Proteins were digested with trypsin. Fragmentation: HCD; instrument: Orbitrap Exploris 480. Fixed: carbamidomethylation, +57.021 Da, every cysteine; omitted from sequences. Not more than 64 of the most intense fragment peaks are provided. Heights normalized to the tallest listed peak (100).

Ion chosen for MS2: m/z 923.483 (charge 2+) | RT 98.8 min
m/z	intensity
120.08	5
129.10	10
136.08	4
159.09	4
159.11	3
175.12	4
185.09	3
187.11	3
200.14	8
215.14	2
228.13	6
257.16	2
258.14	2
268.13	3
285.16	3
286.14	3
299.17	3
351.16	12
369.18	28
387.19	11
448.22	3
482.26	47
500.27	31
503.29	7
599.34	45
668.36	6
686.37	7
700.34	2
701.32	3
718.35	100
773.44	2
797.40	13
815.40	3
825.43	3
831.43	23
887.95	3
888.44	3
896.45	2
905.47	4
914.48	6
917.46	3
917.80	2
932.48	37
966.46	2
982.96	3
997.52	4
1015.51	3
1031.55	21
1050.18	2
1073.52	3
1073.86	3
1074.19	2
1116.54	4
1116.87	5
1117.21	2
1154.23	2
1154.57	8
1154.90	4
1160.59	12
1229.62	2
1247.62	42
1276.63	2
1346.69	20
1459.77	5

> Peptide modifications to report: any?
Modified: yes (acetylation on the N-terminus).

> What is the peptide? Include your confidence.
(+42.01)-AATTLVSEVTLPSSSGQR (0.99)

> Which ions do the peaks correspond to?
175.12 y1+, 718.35 y7+, 831.43 y8+, 932.48 y9+, 1031.55 y10+, 1160.59 y11+, 1247.62 y12+, 1346.69 y13+, 1459.77 y14+, 185.09 b2+, 286.14 b3+, 387.19 b4+, 500.27 b5+, 599.34 b6+, 686.37 b7+, 815.40 b8+, 914.48 b9+, 700.34 y7-H2O+, 701.32 y7-NH3+, 1229.62 y12-H2O+, 268.13 b3-H2O+, 369.18 b4-H2O+, 482.26 b5-H2O+, 668.36 b7-H2O+, 797.40 b8-H2O+, 997.52 b10-H2O+, 258.14 a3+, 159.11 int. VS-CO, 187.11 int. VS, 215.14 int. TL